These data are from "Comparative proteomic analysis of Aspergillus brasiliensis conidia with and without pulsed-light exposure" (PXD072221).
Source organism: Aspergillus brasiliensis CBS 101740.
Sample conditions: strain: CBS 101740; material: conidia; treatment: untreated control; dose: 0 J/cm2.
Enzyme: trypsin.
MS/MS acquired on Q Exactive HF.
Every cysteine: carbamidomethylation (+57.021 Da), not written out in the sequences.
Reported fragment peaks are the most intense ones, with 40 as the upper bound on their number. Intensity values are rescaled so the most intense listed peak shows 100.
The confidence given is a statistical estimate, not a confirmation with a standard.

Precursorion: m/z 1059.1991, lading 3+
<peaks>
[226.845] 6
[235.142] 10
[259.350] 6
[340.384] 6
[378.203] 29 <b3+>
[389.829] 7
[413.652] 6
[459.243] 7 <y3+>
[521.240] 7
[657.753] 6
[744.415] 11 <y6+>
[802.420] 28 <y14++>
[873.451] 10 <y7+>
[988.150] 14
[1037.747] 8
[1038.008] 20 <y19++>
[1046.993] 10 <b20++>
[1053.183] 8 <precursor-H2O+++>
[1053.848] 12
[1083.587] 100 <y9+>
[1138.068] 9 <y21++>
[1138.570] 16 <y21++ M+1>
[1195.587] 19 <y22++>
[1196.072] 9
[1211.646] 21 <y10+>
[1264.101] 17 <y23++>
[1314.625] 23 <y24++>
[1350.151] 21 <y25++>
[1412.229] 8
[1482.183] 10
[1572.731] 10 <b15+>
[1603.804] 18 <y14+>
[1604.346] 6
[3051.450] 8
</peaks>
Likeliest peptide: TIYVATHDSIGLGEDGPTHQPIETLAHFR
P(correct): 90%
Other candidates: none close
Precursor error: +0.6 ppm
Intensity explained: 75%
Bond coverage: 13 of 28
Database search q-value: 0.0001
Neutral mass: 3174.575 Da